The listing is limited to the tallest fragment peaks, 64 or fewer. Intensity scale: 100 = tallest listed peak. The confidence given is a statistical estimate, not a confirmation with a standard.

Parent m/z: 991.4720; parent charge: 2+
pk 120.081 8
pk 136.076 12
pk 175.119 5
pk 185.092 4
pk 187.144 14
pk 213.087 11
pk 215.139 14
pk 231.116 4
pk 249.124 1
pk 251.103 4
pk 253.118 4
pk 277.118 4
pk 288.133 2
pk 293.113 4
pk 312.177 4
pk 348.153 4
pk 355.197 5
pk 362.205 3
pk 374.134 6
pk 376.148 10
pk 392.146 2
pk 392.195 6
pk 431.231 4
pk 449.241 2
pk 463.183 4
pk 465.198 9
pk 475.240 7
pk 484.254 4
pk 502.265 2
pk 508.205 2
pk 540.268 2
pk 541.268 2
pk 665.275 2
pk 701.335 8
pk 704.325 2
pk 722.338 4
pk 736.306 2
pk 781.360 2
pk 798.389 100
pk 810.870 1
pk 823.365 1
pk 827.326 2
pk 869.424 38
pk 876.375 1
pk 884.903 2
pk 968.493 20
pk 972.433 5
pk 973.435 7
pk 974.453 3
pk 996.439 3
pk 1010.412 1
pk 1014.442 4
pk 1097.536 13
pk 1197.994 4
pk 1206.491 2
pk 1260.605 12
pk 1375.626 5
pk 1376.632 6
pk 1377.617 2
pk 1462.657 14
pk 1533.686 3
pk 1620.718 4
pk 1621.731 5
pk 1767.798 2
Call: TLFSASDYEVAPPEYHR (99%)
Modified residues: none; Backbone bonds with an ion: 14 of 16; From protein: Mortality factor 4-like protein 1 (MORF4L1, Q9UBU8); Protein positions: 343-359; Taxon: Homo sapiens; Order taken from the database: T1-L2, P13-E14
Fragment assignments: 120.081: imm. F; 136.076: imm. Y; 175.119: y1; 187.144: a2; 215.139: b2; 293.113: YE internal; 312.177: y2; 362.205: b3; 431.231: b4-H2O; 449.241: b4; 475.240: y3; 502.265: b5-H2O; 540.268: y9-H2O^2; 701.335: y5; 704.325: b7-H2O; 722.338: b7; 781.360: y6-NH3; 798.389: y6; 810.870: y14^2; 869.424: y7; 968.493: y8; 996.439: b9-H2O; 1014.442: b9; 1097.536: y9; 1260.605: y10; 1375.626: y11; 1376.632: y11 iso1; 1462.657: y12; 1533.686: y13; 1620.718: y14; 1621.731: y14 iso1; 1767.798: y15

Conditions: The biological material was derived from Homo sapiens. MS/MS fragmentation: HCD.